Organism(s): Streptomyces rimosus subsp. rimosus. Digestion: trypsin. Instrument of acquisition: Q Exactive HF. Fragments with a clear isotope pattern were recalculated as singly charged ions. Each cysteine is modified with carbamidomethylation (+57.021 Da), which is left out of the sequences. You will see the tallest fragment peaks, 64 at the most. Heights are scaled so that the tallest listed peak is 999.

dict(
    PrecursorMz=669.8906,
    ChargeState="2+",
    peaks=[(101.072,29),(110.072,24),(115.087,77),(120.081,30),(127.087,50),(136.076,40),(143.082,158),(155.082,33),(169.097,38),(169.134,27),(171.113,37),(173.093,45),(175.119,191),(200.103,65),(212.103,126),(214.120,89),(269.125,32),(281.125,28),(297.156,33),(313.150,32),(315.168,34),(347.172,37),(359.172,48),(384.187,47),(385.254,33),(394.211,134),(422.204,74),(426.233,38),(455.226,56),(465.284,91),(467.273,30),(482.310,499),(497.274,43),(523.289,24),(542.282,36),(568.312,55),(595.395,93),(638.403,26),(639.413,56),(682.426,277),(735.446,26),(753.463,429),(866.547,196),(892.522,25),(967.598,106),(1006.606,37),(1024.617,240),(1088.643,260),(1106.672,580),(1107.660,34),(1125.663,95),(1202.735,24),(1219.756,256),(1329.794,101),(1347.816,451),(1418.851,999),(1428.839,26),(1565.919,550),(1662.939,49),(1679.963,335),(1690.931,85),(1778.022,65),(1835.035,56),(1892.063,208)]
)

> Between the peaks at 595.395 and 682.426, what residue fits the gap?
Measured gap 87.031 versus residue mass 87.032: a match to serine (S).

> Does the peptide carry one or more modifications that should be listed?
Negative.

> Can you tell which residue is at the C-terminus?
R, arginine.

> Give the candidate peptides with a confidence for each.
AAATGTLASLPPLR, near certain

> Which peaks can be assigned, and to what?
y1 = 175.119 | y3 = 385.254 | y4 = 482.310 | y5 = 595.395 | y6 = 682.426 | y7 = 753.463 | y8 = 866.547 | y9 = 967.598 | y10 = 1024.617 | y11 = 1125.663 | b2 = 143.082 | b3 = 214.120 | b4 = 315.168 | y4-NH3 = 465.284 | y7-H2O = 735.446 | y10-H2O = 1006.606 | y11-H2O = 1107.660 | b4-H2O = 297.156 | b6-H2O = 455.226 | b7-H2O = 568.312 | a2 = 115.087